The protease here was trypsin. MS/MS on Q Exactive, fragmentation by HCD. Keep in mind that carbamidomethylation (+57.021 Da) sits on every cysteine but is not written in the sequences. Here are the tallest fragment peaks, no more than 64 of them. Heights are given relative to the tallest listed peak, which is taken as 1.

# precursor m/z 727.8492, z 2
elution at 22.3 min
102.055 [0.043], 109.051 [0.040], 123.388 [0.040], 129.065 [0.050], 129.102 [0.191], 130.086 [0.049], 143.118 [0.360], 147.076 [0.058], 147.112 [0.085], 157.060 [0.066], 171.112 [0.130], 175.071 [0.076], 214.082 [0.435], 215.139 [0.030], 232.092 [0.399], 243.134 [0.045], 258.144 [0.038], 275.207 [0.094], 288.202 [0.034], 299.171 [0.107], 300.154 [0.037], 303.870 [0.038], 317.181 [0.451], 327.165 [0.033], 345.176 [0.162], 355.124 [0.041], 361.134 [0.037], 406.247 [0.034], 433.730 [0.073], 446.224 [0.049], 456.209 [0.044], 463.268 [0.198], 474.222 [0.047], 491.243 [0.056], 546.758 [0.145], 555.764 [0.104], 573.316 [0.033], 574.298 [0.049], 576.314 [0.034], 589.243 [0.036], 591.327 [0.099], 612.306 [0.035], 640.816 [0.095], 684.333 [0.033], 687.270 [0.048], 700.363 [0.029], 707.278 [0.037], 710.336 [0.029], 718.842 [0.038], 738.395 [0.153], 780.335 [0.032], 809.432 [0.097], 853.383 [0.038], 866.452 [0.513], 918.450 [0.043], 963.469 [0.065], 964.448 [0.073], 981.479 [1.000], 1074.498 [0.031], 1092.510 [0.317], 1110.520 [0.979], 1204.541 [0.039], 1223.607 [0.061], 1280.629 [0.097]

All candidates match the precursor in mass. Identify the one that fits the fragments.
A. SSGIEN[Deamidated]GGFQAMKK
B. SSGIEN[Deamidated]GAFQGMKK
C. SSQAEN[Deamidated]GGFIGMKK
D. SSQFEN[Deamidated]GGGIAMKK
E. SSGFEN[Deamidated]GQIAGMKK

(B)

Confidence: 99%
Peak identities:
- 102.055: immonium E
- 129.065: int. GA
- 129.102: y(1)-18
- 130.086: y(1)-17
- 143.118: int. GI-28
- 147.076: a(2)
- 147.112: y(1)
- 157.060: b(2)-18
- 171.112: int. GI
- 175.071: b(2)
- 214.082: b(3)-18
- 215.139: int. IE-28
- 232.092: b(3)
- 243.134: int. IE
- 258.144: int. SGI
- 275.207: y(2)
- 300.154: int. GIE
- 317.181: a(4)
- 327.165: b(4)-18
- 345.176: b(4)
- 406.247: y(3)
- 433.730: y(8)^2+
- 446.224: a(5)
- 456.209: b(5)-18
- 463.268: y(4)
- 474.222: b(5)
- 491.243: y(9)^2+
- 546.758: y(10)-18^2+
- 555.764: y(10)^2+
- 574.298: y(5)-17
- 589.243: b(6)
- 591.327: y(5)
- 612.306: y(11)^2+
- 640.816: y(12)^2+
- 684.333: y(13)^2+
- 718.842: precursor-18^2+
- 738.395: y(6)
- 809.432: y(7)
- 866.452: y(8)
- 964.448: y(9)-17
- 981.479: y(9)
- 1092.510: y(10)-18
- 1110.520: y(10)
- 1223.607: y(11)
- 1280.629: y(12)